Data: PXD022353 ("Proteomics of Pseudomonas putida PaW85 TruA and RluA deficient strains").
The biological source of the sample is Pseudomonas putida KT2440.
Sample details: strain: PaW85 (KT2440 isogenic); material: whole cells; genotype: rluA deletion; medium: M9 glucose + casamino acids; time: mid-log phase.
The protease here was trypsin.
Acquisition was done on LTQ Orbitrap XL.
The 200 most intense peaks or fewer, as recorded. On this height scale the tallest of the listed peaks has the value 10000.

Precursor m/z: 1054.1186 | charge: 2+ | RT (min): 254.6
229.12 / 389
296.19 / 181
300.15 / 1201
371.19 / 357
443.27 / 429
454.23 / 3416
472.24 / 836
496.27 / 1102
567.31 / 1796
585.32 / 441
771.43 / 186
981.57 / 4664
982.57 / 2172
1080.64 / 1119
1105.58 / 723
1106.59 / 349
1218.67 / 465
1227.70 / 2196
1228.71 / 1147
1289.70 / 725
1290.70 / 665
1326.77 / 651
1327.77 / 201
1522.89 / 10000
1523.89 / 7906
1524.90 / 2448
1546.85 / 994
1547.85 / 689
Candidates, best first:
1) DLAATLPVVFVPIPAEVVTR: probable
Modified residues: none
Calculated monoisotopic mass: 2106.2089 Da
Precursor error: +6.5 ppm
Intensity explained: 90%
Cleavages seen: 10 of 19
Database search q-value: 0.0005
Neutral mass: 2106.223 Da
Order not fixed by the main ion series: D1-L2, P7-V8, P12-I13, P14-R20
Interpreted peaks:
229.12,b2
296.19,internal PVV
300.15,b3
371.19,b4
443.27,internal PVVF
454.23,b5-H2O
472.24,b5
496.27,internal PAEVV
567.31,b6-H2O
585.32,b6
771.43,y7
981.57,y9
982.57,y9 isotope
1080.64,y10
1227.70,y11
1228.71,y11 isotope
1326.77,y12
1327.77,y12 isotope
1522.89,y14
1523.89,y14 isotope
1524.90,y14 2nd isotope